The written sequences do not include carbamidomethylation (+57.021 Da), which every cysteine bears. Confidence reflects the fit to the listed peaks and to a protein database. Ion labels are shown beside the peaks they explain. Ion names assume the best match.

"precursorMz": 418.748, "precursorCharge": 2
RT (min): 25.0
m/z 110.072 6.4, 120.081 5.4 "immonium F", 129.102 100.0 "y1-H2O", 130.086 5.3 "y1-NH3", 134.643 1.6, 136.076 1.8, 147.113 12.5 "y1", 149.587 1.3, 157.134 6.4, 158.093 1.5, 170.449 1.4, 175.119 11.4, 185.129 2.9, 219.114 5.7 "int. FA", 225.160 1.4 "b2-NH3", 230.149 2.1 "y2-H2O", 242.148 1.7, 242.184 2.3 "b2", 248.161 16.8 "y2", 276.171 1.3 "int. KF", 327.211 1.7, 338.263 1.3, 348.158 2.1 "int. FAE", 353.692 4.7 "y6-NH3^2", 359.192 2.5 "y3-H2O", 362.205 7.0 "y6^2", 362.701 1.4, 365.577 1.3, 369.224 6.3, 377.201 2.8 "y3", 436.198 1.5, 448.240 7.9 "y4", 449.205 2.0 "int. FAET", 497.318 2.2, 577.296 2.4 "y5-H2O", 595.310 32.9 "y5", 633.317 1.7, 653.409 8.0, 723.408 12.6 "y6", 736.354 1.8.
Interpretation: IKFAETK (0.99)
Chemical formula: C39H65N9O11
Share of listed intensity explained: 78%
Cleavages seen: 6 of 6
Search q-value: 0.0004
Species: Homo sapiens
Order not shown by the fragments: none

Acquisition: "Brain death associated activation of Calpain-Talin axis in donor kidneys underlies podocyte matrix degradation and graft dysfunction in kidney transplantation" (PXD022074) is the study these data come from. Sampled organism(s): Homo sapiens. Recorded for this sample: run type: fraction series; material: kidney cortex biopsy, pooled; fraction: gel slice 06. Proteins were cut into peptides with trypsin. Analysis was carried out on Q Exactive HF.